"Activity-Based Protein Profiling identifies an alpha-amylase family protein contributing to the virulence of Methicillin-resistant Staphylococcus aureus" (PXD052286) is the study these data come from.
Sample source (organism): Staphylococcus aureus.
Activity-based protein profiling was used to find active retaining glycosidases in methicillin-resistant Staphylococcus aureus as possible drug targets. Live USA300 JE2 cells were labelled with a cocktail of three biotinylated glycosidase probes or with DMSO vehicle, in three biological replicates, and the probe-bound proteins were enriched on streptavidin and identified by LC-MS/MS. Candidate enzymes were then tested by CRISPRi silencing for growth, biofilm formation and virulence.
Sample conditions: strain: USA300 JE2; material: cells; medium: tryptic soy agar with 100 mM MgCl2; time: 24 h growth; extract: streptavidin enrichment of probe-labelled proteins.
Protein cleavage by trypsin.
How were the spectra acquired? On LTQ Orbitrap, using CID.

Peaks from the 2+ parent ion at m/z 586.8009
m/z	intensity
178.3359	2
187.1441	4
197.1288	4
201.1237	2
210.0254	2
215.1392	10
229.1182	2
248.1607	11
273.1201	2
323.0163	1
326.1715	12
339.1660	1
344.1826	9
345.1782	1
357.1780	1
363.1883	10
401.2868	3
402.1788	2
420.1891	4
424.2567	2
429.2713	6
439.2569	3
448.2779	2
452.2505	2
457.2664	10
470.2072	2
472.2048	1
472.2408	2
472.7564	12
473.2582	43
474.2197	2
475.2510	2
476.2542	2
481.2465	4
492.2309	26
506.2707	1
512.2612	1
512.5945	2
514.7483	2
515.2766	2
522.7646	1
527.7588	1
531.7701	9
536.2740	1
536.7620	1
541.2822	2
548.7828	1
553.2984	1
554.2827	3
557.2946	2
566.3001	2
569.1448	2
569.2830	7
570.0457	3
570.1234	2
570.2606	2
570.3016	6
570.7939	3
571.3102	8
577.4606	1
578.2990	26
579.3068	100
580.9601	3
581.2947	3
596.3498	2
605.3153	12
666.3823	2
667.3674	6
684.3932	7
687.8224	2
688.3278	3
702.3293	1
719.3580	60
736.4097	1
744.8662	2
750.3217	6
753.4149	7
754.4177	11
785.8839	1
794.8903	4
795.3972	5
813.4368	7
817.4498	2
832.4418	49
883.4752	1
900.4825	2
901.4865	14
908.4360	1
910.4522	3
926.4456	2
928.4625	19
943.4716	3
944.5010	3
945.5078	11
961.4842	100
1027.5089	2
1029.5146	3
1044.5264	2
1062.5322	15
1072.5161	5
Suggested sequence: GSGAFGTFTVTK
ID confidence: highly likely
Modified residues: none
Error: -0.1 ppm
Backbone bonds with an ion: 4 of 11
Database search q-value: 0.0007
Precursor neutral mass: 1171.587 Da
Peak identities:
m/z 248.1607: y2
m/z 273.1201: b4
m/z 402.1788: b5-H2O
m/z 420.1891: b5
m/z 448.2779: y4
m/z 753.4149: y7
m/z 900.4825: y8